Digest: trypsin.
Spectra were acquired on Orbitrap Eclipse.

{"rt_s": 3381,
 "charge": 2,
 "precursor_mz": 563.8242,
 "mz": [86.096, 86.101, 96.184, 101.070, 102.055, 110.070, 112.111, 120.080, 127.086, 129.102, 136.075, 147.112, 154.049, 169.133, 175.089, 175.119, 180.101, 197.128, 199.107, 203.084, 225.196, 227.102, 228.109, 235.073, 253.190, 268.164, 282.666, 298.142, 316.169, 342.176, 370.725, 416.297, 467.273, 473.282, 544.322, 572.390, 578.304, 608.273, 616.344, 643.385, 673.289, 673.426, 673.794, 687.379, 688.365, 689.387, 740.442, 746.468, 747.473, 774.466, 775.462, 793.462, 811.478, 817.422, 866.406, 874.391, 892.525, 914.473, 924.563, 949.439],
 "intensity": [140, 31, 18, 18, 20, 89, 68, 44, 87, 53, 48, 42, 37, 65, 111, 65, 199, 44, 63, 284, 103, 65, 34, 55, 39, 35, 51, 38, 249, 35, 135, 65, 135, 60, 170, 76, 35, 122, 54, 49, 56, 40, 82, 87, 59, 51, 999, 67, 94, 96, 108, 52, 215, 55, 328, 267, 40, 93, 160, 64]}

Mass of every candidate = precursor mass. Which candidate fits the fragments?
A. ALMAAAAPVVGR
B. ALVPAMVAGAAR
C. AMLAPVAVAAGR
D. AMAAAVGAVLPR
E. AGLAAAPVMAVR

Candidate C, AMLAPVAVAAGR. b and y ions matched to peaks: 5 for A, 2 for B, 10 for C, 3 for D and 1 for E.

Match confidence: very strong
Fragment ions: 175.119 (y(1)) | 473.282 (y(5)) | 544.322 (y(6)) | 643.385 (y(7)) | 740.442 (y(8)) | 370.725 (y(8)(2+)) | 811.478 (y(9)) | 924.563 (y(10)) | 203.084 (b(2)) | 316.169 (b(3)) | 175.089 (a(2)) | 169.133 (internal-PV-28) | 197.128 (internal-PV) | 268.164 (internal-APV) | 86.096 (Imm-L/I)
Probable second peptide in the scan: RPNVPPLPEASGLPSR [z=3] - 467.273 (b(4)) | 616.344 (y(6)) | 687.379 (y(7)) | 774.466 (b(7))